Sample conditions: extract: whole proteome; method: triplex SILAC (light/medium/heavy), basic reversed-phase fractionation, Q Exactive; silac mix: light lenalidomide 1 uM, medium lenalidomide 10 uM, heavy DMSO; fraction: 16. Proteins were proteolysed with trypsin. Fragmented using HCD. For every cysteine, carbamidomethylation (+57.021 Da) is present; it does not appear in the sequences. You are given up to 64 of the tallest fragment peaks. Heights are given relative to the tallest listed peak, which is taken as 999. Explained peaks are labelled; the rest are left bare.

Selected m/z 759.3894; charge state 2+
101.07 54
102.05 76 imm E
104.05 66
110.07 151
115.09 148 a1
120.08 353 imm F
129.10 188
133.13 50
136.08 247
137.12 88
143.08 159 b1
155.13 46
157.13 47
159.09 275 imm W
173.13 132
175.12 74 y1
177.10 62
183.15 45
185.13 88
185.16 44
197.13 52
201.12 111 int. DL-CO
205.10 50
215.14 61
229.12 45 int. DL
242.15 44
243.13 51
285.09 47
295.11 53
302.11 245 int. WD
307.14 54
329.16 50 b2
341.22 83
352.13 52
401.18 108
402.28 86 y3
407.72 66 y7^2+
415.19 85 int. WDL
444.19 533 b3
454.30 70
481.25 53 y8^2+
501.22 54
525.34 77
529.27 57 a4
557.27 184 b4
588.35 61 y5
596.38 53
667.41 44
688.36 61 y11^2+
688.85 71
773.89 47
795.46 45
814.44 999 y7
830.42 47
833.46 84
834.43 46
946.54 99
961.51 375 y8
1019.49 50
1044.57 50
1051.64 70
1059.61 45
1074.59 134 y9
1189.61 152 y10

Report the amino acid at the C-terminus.
Arginine (R)

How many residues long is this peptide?
12 residues.

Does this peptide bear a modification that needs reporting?
Yes. Reportable: carbamylation on the N-terminus.

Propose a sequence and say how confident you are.
[+43.0058]-VWDLFPEADKVR
Confidence in the match: 99%

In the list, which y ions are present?
y1, y3, y5, y7, y8, y9, y10 and y11.

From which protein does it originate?
Eukaryotic translation initiation factor 3 subunit C-like protein (EIF3CL, B5ME19), residues 766 to 777; the same sequence is also encoded elsewhere (other genes: 1).

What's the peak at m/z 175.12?
The ion y1 gives the peak at m/z 175.12; it corresponds to the last residue (R), charge 1+.